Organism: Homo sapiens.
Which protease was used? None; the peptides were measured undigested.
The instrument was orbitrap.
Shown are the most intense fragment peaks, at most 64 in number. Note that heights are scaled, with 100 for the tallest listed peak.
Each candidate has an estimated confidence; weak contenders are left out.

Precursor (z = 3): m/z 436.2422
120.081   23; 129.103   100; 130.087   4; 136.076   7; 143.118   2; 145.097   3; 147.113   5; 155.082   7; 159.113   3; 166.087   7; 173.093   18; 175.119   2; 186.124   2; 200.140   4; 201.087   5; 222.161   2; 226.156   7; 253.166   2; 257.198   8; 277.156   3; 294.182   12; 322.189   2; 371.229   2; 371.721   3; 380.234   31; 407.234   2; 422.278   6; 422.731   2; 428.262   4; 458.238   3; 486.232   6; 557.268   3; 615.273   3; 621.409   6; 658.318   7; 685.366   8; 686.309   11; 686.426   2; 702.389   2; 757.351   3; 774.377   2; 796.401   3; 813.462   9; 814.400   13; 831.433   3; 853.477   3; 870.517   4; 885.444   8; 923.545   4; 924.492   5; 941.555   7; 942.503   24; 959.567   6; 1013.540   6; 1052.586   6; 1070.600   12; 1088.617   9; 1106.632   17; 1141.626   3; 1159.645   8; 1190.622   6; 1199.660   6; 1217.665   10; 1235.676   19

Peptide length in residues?
The peptide has 11 residues.

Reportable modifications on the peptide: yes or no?
No modification to report.

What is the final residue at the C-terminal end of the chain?
Phenylalanine, F.

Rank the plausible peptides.
#1 AEERAEAKKKF 99%

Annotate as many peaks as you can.
166.087 → y1
294.182 → y2
422.278 → y3
621.409 → y5
1106.632 → y9
1235.676 → y10
201.087 → b2
486.232 → b4
557.268 → b5
686.309 → b6
757.351 → b7
885.444 → b8
1013.540 → b9
1141.626 → b10
277.156 → y2-NH3
1088.617 → y9-H2O
1217.665 → y10-H2O
173.093 → a2
458.238 → a4
658.318 → a6
120.081 → immonium F

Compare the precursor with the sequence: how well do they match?
We calculate m/z 436.2420, so the error is +0.5 ppm.